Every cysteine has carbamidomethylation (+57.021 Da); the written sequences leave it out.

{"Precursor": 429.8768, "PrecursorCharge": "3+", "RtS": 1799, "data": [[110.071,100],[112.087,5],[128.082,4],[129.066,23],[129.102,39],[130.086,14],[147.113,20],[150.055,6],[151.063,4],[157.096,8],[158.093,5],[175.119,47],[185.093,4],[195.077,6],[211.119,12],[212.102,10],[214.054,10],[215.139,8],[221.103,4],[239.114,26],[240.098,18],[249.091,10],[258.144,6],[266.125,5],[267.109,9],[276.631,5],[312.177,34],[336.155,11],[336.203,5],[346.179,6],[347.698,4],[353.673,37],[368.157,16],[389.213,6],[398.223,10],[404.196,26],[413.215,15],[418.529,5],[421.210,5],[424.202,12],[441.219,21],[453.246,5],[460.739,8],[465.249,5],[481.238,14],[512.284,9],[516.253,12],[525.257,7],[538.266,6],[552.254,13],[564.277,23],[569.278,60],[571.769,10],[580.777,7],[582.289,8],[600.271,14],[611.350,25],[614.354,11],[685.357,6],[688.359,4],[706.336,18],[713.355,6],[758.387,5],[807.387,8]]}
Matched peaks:
* 110.071 = Imm-H
* 112.087 = Imm-R-NH3
* 158.093 = y1-NH3
* 175.119 = y1
* 215.139 = internal-LT
* 239.114 = b2-H2O
* 240.098 = b2-NH3
* 266.125 = internal-HQ
* 267.109 = internal-EH
* 276.631 = y4-NH3++
* 312.177 = y2
* 353.673 = y5++
* 368.157 = b3
* 404.196 = y6++
* 424.202 = b7++
* 441.219 = y3
* 453.246 = a4
* 460.739 = y7++
* 481.238 = b4
* 516.253 = y8++
* 552.254 = y4-NH3
* 564.277 = b5-H2O
* 569.278 = y4
* 571.769 = y9-NH3++
* 582.289 = b5
* 706.336 = y5
* 807.387 = y6
Top candidate: QQE(-h2o)LTHQEHR
Certainty: 90%
Other contenders: none
Chemical formula: C53H82N20O18 | Calculated mass: 1286.6116 Da | Precursor error: -2.3 ppm | Taxon: Mus musculus | Residues whose order the peaks leave open: none

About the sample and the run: Sample: Mus musculus. Digestion protease: trypsin. Acquired on Orbitrap Exploris 480 with HCD.